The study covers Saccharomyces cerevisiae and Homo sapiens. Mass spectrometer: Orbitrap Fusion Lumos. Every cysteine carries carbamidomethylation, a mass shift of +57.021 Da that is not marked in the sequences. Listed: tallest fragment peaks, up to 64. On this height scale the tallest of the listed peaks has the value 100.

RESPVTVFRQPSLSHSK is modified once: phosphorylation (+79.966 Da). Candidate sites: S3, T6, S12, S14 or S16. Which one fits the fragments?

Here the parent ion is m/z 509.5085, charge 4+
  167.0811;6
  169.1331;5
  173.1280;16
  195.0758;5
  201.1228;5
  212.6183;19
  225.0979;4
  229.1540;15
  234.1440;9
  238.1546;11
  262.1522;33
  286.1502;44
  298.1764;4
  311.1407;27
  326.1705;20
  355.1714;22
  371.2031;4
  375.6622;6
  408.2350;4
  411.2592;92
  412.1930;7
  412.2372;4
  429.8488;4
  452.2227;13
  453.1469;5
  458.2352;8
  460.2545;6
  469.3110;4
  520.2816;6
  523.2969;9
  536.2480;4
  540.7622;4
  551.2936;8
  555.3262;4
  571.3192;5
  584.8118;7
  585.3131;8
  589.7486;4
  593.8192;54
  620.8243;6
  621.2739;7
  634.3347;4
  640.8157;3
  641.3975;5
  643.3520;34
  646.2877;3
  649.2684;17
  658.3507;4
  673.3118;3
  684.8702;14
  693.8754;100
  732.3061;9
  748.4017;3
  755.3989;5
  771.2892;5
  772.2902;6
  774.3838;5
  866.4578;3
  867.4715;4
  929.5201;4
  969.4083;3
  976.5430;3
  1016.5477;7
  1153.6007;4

Compatible with b3 at 453.1469, b5 at 649.2684 and y12²⁺ at 693.8754: S3. Not compatible: T6. The ion evidence from y10²⁺ at 593.8192, y11²⁺ at 643.3520 and y12²⁺ at 693.8754 matches a modified S3 and not a modification on S12. Compatible with y10²⁺ at 593.8192, y11²⁺ at 643.3520 and y12²⁺ at 693.8754: S3. Not compatible: S14. With the modification at S3, the peptide reads RES[Phospho]PVTVFRQPSLSHSK.

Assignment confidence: 99%
Interpreted peaks: 173.1280 VT-CO internal, 201.1228 VT internal, 225.0979 SH internal, 234.1440 y2, 286.1502 b2, 298.1764 PVT internal, 355.1714 b3-H3PO4, 371.2031 y3, 375.6622 b6²⁺, 452.2227 b4-H3PO4, 453.1469 b3, 458.2352 y4, 520.2816 y9²⁺, 551.2936 b5-H3PO4, 571.3192 y5, 584.8118 y10-H2O²⁺, 585.3131 y10-H2O²⁺ M+1, 593.8192 y10²⁺, 621.2739 a5, 640.8157 b10²⁺, 643.3520 y11²⁺, 649.2684 b5, 658.3507 y6, 684.8702 y12-H2O²⁺, 693.8754 y12²⁺, 732.3061 b6-H2O, 755.3989 y7